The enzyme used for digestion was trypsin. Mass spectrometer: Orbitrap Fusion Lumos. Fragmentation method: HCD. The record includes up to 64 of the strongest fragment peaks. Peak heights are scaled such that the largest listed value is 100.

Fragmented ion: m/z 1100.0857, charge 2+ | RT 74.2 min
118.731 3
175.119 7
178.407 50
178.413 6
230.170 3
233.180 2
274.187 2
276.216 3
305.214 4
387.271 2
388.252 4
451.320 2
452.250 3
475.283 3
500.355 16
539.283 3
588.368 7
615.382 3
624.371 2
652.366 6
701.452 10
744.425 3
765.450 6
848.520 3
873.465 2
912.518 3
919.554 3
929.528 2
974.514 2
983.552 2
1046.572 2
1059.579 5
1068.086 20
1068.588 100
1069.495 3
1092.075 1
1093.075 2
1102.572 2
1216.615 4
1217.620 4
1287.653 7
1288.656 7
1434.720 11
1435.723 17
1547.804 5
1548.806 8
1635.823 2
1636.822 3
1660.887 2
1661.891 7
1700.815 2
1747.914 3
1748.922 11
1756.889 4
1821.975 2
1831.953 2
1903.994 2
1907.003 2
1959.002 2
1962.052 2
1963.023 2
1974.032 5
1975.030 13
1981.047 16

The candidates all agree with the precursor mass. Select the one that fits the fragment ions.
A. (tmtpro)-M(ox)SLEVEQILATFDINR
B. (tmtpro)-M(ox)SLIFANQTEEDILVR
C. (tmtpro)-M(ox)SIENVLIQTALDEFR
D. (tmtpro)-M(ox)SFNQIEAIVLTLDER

B

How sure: 0.99
What each peak is: [(175.119, "y1"), (274.187, "y2"), (305.214, "tag ion"), (387.271, "y3"), (452.250, "b1"), (475.283, "b2-CH4SO"), (500.355, "y4"), (539.283, "b2"), (588.368, "b3-CH4SO"), (615.382, "y5"), (624.371, "a3"), (652.366, "b3"), (701.452, "b4-CH4SO"), (744.425, "y6"), (765.450, "b4"), (848.520, "b5-CH4SO"), (873.465, "y7"), (912.518, "b5"), (919.554, "b6-CH4SO"), (974.514, "y8"), (983.552, "b6"), (1068.086, "parent-CH4SO(2+)"), (1102.572, "y9"), (1216.615, "y10"), (1217.620, "y10+i"), (1287.653, "y11"), (1288.656, "y11+i"), (1434.720, "y12"), (1435.723, "y12+i"), (1547.804, "y13"), (1548.806, "y13+i"), (1635.823, "b12-CH4SO"), (1636.822, "b12-CH4SO+i"), (1660.887, "y14"), (1747.914, "y15")]